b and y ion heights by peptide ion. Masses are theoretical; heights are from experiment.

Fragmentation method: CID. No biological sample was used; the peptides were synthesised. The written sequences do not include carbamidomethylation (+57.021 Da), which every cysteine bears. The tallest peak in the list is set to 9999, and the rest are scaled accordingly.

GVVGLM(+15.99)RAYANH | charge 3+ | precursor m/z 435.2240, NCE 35
ion 574.287: 9999 y10^2
ion 575.257: 7449 y5
ion 524.753: 5745 y9^2
ion 400.726: 1276 b8^2
ion 426.271: 1276 b5
ion 157.097: 851 b2
ion 256.166: 851 b3
ion 504.220: 851 y4
ion 496.243: 638 y8^2
ion 313.187: 319 b4
ion 341.157: 213 y3
ion 365.207: 213 b7^2
ion 366.183: 213 y6^2
ion 482.258: 213 b9^2

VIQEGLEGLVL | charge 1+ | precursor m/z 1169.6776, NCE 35
ion 1038.583: 9999 b10
ion 939.515: 6298 b9
ion 826.430: 1200 b8
ion 769.409: 700 b7
ion 640.366: 200 b6
ion 829.467: 200 y8
ion 957.525: 200 y9
ion 700.424: 100 y7

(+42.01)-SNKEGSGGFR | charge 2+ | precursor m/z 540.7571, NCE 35
ion 580.284: 9999 y6
ion 709.326: 9999 y7
ion 523.262: 3401 y5
ion 476.236: 2400 y9^2
ion 419.214: 1899 y8^2
ion 501.230: 1899 b4
ion 436.230: 1600 y4
ion 355.167: 1000 y7^2
ion 372.188: 700 b3
ion 837.421: 600 y8
ion 379.209: 400 y3
ion 558.252: 300 b5
ion 175.119: 200 y1
ion 244.093: 200 b2
ion 322.187: 100 y2
ion 645.284: 100 b6
ion 906.395: 100 b9

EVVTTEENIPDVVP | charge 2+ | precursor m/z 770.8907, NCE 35
ion 1425.711: 9999 b13
ion 1015.494: 9218 b9
ion 1326.642: 5493 b12
ion 526.287: 4315 y5
ion 753.414: 4315 y7
ion 639.371: 1373 y6
ion 659.325: 981 b6
ion 530.282: 588 b5
ion 882.457: 588 y8
ion 902.410: 588 b8
ion 1213.595: 588 y11
ion 328.187: 392 b3
ion 429.234: 392 y4
ion 788.367: 392 b7
ion 1227.574: 392 b11

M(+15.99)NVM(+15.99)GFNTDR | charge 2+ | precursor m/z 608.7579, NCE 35
ion 856.362: 9999 y7
ion 709.326: 8100 y6
ion 361.154: 4199 b3
ion 505.237: 3999 y4
ion 955.430: 3601 y8
ion 262.086: 2800 b2
ion 508.189: 2700 b4
ion 565.211: 1700 b5
ion 391.194: 1500 y3
ion 652.305: 1300 y5
ion 712.279: 1200 b6
ion 478.219: 1100 y8^2
ion 290.146: 700 y2
ion 826.322: 700 b7
ion 1042.397: 700 b9
ion 175.119: 300 y1
ion 428.685: 300 y7^2
ion 927.370: 300 b8
ion 1069.473: 300 y9
ion 535.240: 200 y9^2